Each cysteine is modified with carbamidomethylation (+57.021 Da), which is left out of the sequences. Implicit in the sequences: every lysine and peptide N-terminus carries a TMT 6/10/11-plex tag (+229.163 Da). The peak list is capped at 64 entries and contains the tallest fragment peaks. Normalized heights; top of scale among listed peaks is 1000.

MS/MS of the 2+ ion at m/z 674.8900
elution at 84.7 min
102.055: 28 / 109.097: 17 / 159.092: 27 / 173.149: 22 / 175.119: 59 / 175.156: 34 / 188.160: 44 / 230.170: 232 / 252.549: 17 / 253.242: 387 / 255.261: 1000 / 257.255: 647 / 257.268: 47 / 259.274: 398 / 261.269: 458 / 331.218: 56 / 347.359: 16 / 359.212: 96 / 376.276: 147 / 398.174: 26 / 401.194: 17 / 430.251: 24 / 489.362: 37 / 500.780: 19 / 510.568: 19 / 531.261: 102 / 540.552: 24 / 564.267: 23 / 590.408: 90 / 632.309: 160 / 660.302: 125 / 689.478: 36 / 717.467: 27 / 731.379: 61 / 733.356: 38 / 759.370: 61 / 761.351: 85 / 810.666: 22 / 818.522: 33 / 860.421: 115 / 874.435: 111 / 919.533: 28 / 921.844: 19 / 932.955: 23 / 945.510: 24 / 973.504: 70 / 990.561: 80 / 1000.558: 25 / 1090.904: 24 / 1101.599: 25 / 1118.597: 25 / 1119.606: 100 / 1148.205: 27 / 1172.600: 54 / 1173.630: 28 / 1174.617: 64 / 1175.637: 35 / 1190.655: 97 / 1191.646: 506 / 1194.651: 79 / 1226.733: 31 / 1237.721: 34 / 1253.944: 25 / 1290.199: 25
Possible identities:
1. EGDEVTIK: almost certain, 99%
Formula: C53[13C]8H103N11[15N]2O20; Precursor error: +0.2 ppm; Share of listed intensity explained: 24%; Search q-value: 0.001; Measured neutral mass: 1347.765 Da
Interpreted peaks: 102.06 (Imm-E), 230.17 (cleaved tag), 331.22 (a1), 359.21 (b1), 376.28 (y1), 489.36 (y2), 531.26 (b3), 590.41 (y3), 632.31 (a4), 660.30 (b4), 689.48 (y4), 731.38 (a5), 759.37 (b5), 818.52 (y5), 860.42 (b6), 945.51 (a7), 973.50 (b7), 990.56 (y7)

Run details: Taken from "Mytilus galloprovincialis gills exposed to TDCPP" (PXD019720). The origin of the sample is Mytilus galloprovincialis. The sample: run type: fraction series; material: gills; mixed conditions: control, solvent control (acetone) and TDCPP 10 µg/L at 7 and 28 days; extract: high pH reversed-phase peptide fraction; fraction: fraction 1. Protease used: trypsin. The instrument used was LTQ Orbitrap Elite.